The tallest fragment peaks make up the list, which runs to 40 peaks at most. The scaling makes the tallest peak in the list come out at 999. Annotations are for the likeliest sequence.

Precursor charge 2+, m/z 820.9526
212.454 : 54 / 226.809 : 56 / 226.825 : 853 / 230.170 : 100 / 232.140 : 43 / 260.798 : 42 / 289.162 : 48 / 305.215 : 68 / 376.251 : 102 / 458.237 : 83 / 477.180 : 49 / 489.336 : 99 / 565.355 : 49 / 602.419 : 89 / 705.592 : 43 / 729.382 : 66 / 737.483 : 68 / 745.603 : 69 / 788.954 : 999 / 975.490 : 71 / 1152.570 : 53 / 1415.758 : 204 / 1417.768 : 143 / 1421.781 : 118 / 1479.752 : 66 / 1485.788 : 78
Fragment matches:
232.140,y2
458.237,y4
729.382,y7
1152.570,y10
376.251,b1
489.336,b2
602.419,b3
975.490,y9-CH4SO
788.954,precursor-CH4SO++
305.215,intact tag
Peptide call: (tmtpro)-ALIYM(ox)ASLPEGR - 90%
Modified residues: a TMTpro tag on the N-terminus and oxidation on M5; Formula: C67[13C]7H122N16[15N]2O21S; Intensity explained: 45%; Cleavages seen: 6 of 11; Neutral mass: 1639.891 Da; Residues whose order the peaks leave open: Y4-M5, A6-L8, P9-E10, G11-R12

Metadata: Protein cleavage by trypsin. The data come from Orbitrap Fusion Lumos.